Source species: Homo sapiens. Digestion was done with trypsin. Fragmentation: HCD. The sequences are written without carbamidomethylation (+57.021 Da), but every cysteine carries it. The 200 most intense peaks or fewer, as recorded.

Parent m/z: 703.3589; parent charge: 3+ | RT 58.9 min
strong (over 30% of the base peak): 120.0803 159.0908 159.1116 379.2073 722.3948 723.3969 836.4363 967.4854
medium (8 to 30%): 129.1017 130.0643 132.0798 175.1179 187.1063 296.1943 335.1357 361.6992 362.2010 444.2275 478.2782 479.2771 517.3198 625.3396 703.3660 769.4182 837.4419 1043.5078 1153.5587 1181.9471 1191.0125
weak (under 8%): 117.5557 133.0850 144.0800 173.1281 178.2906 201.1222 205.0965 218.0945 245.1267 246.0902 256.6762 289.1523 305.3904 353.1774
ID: SVFGGPPSLLWMNPFVGFR
Conf.: 99%
Mods: none
Precursor mass error: -7.8 ppm
Share of listed intensity explained: 77%
Bond coverage: 9 of 18
Measured neutral mass: 2107.055 Da
Order not fixed by the main ion series: S1-V2, F3-L10, G17-F18
Fragment matches: 120.0803 [imm(F)], 159.0908 [imm(W)], 159.1116 [a2], 173.1281 [SL-28 internal], 175.1179 [y1], 187.1063 [b2], 201.1222 [SL internal], 205.0965 [FG internal], 218.0945 [MN-28 internal], 245.1267 [PF internal], 246.0902 [MN internal], 361.6992 [y6^2+], 379.2073 [y3], 478.2782 [y4], 625.3396 [y5], 722.3948 [y6], 723.3969 [y6 M+1], 836.4363 [y7], 837.4419 [y7 M+1], 967.4854 [y8], 1153.5587 [y9]